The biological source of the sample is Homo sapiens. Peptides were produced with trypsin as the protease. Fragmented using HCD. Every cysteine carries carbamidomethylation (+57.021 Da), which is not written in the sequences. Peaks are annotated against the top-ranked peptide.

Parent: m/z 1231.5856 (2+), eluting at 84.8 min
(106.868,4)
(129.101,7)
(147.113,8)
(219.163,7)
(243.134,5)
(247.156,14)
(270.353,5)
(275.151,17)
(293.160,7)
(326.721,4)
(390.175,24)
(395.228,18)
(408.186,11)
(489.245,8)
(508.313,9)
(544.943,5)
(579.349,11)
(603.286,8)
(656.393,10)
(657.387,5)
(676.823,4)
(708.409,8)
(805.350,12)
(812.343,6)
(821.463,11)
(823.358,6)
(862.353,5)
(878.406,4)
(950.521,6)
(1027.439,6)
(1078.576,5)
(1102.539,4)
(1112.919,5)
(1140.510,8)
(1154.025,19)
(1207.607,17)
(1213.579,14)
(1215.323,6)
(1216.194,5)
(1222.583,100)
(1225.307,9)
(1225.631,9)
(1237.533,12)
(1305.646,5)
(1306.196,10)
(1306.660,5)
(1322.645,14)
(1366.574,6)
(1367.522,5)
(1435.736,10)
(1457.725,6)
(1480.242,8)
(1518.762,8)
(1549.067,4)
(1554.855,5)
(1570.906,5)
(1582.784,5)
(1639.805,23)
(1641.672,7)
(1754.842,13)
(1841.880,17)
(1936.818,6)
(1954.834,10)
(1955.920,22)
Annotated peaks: 1222.583: precursor-H2O 2+, 390.175: b3-H2O, 1639.805: y14, 1955.920: y17, 1154.025: y20 2+, 395.228: y3, 1841.880: y16, 275.151: b2-H2O, 1207.607: y10, 1322.645: y11, 1754.842: y15, 805.350: b7-H2O, 1237.533: b11-H2O, 408.186: b3, 579.349: y5, 821.463: y7, 1435.736: y12, 1954.834: b17, 508.313: y4, 489.245: b4-H2O, 147.113: y1, 603.286: b5-H2O, 1140.510: b10, 129.101: y1-H2O, 293.160: b2, 1641.672: b14, 823.358: b7, 950.521: y8, 812.343: b14-H2O 2+, 1027.439: b9, 1366.574: b12-H2O, 1936.818: b17-H2O, 1306.660: y11-NH3 13C, 862.353: b8-H2O, 1078.576: y9, 243.134: internal-EL, 1582.784: y13, 1305.646: y11-NH3
Proposed peptide: [Acetyl]-LHDVNSDGFLDEQELEALFTK
How sure: very high, 99%
Could also be: nothing close
Formula: C109H164N26O39
Calculated mass: 2461.1649 Da
Mass error: -3.4 ppm
Organism: Homo sapiens
Neutral mass: 2461.157 Da